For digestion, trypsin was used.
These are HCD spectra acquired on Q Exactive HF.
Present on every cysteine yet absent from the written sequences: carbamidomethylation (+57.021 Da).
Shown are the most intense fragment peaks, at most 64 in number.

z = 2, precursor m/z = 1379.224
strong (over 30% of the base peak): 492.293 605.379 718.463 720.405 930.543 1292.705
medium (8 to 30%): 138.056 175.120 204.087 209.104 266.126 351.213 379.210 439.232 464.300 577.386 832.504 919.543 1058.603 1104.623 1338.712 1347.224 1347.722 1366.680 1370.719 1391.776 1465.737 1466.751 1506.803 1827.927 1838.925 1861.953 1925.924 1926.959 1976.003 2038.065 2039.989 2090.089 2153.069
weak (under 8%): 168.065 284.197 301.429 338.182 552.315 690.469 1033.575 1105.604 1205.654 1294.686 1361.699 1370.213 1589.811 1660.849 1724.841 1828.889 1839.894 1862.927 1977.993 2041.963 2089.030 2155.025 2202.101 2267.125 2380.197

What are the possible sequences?
AHGILLLNSNAM[Oxidation]DVSFQPIPALTYR
Probability correct: 0.99

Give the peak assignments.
[(175.12, "y1+"), (209.10, "b2+"), (266.13, "b3+"), (284.20, "internal-GIL"), (338.18, "y2+"), (351.21, "a4+"), (379.21, "b4+"), (439.23, "y3+"), (464.30, "a5+"), (492.29, "b5+"), (552.32, "y4+"), (577.39, "a6+"), (605.38, "b6+"), (690.47, "a7+"), (718.46, "b7+"), (720.41, "y6+"), (832.50, "b8+"), (919.54, "b9+"), (930.54, "y8+"), (1033.58, "b10+"), (1058.60, "y9+"), (1104.62, "b11+"), (1205.65, "y10+"), (1292.71, "y11+"), (1347.22, "p-CH4SO++"), (1347.72, "p-CH4SO++ M+1"), (1366.68, "b13+"), (1370.21, "p-H2O++"), (1370.72, "p-NH3++"), (1391.78, "y12+"), (1465.74, "b14+"), (1466.75, "b14+ M+1"), (1506.80, "y13+"), (1827.93, "b17+"), (1838.93, "y16+"), (1861.95, "y17-CH4SO+"), (1925.92, "y17+"), (1976.00, "y18-CH4SO+"), (2038.07, "b19+"), (2039.99, "y18+"), (2153.07, "y19+")]

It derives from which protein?
Sucrase-isomaltase, intestinal (si, A0AC58HWA7), residues 1140 to 1164.